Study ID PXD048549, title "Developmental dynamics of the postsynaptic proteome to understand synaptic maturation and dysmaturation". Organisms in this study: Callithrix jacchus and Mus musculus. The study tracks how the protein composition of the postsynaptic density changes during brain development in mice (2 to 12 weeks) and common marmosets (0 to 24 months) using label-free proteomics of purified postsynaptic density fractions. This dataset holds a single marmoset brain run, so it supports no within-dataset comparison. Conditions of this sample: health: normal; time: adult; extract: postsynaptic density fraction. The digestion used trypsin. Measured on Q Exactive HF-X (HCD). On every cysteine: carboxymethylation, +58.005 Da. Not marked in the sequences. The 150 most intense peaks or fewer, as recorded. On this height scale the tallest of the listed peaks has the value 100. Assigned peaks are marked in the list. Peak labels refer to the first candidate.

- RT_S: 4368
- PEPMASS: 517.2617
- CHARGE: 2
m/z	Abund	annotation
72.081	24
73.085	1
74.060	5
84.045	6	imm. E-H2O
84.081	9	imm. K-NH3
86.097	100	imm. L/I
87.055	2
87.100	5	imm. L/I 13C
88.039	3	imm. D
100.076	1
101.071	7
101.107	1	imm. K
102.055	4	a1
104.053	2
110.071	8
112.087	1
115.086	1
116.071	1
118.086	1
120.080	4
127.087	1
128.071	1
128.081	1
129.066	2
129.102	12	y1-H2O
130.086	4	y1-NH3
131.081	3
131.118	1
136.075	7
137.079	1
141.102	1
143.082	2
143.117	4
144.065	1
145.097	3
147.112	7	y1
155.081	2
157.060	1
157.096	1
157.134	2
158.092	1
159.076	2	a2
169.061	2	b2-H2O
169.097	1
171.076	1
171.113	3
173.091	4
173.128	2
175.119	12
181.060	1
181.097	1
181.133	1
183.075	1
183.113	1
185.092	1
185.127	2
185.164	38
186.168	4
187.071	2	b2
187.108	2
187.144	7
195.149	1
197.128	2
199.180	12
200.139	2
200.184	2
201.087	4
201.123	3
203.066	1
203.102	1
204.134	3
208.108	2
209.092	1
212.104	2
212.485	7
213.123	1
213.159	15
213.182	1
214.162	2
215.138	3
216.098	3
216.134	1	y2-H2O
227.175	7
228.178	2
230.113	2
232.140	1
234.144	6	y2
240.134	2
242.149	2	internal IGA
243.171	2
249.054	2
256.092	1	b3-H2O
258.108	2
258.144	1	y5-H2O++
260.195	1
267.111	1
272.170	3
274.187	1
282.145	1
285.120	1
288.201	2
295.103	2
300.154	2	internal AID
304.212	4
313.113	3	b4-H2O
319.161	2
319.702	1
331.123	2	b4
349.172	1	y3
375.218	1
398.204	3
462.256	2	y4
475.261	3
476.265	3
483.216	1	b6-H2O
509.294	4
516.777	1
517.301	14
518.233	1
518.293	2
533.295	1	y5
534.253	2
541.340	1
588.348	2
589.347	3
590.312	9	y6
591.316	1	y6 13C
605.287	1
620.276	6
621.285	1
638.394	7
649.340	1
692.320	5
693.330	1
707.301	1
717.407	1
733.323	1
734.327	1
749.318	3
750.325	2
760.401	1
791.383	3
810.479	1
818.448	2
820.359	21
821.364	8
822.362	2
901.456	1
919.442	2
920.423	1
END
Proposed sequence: EGSGIGAIDSK - very strong
PTMs: none
Elemental formula: C42H72N12O18
Theoretical neutral mass: 1032.5088 Da
Error: +0.1 ppm
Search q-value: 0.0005
Protein match: Citrate synthase (CS, F7F4A4)
Position in protein: 226-236
Organism: Callithrix jacchus